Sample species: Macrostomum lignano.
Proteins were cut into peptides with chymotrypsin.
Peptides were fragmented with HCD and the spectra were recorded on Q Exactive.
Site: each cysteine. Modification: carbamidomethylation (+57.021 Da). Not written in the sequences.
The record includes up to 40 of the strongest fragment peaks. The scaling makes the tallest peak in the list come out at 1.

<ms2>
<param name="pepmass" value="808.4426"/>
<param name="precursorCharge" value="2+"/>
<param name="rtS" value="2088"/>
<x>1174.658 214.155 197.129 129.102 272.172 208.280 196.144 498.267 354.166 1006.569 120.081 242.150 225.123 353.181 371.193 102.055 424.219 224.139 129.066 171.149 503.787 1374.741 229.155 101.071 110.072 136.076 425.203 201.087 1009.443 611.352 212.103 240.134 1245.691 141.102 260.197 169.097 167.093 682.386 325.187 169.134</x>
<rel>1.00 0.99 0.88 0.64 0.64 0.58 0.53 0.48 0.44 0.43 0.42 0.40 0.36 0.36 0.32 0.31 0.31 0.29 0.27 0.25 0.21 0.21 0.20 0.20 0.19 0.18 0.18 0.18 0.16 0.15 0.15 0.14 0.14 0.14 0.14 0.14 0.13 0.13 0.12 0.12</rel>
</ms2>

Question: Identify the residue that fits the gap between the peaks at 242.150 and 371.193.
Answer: gap=129.043; residue=glutamate (E); residue mass=129.043

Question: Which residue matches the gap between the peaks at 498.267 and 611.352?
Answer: Spacing 113.085 -> leucine or isoleucine (L/I), residue mass 113.084.

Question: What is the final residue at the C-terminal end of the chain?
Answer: The residue is arginine (R).

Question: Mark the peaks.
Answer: 272.172 y2+, 498.267 y4+, 611.352 y5+, 682.386 y6+, 1006.569 y9+, 503.787 y9++, 1174.658 y11+, 1245.691 y12+, 1374.741 y13+, 242.150 b2+, 371.193 b3+, 224.139 b2-H2O+, 225.123 b2-NH3+, 353.181 b3-H2O+, 354.166 b3-NH3+, 424.219 b4-H2O+, 425.203 b4-NH3+, 101.071 a1+, 214.155 a2+, 141.102 int. AP-CO, 169.097 int. AP, 201.087 int. EA, 212.103 int. PN, 240.134 int. APA, 325.187 int. PNL, 102.055 E immonium

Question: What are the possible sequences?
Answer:
1. QIEAPAPNLALPEPR (99%)

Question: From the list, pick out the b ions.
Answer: b2 and b3.